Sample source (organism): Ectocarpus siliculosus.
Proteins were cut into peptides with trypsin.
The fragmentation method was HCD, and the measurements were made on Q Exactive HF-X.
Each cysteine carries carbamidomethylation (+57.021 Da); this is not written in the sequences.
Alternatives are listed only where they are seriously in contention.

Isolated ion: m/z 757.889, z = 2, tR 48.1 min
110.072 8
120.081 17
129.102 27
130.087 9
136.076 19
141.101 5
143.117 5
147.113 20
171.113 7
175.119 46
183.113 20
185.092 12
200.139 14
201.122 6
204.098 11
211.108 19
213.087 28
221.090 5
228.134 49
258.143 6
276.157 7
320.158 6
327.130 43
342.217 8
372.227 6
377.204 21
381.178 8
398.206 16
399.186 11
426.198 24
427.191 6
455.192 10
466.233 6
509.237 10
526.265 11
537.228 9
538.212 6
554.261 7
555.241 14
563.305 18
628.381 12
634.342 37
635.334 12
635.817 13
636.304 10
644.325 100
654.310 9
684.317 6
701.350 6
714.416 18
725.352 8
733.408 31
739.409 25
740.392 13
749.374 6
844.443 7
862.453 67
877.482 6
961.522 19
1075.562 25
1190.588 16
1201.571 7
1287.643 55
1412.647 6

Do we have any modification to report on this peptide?
No, none.

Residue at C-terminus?
Lysine [K].

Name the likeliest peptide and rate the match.
- INPDNVEVASVTEK (confident)

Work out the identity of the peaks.
- y(1)-H2O, 129.102
- y(1)-NH3, 130.087
- int(VA-CO), 143.117
- y(1), 147.113
- int(VA), 171.113
- int(VT-H2O), 183.113
- int(PD-CO), 185.092
- a(2), 200.139
- int(VT), 201.122
- b(2)-NH3, 211.108
- int(PD), 213.087
- b(2), 228.134
- y(2)-H2O, 258.143
- y(2), 276.157
- int(NPD), 327.130
- y(3), 377.204
- int(PDNV), 426.198
- a(5), 526.265
- b(5)-NH3, 537.228
- b(5), 554.261
- int(PDNVE), 555.241
- y(5), 563.305
- y(6), 634.342
- y(12)-NH3²⁺, 635.817
- b(6)-NH3, 636.304
- y(12)²⁺, 644.325
- int(PDNVEV), 654.310
- y(13)²⁺, 701.350
- y(7), 733.408
- prec-NH3²⁺, 749.374
- y(8)-H2O, 844.443
- y(8), 862.453
- y(9), 961.522
- y(10), 1075.562
- y(11), 1190.588
- y(12), 1287.643

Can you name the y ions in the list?
y1, y2, y3, y5, y6, y7, y8, y9, y10, y11, y12 and y13.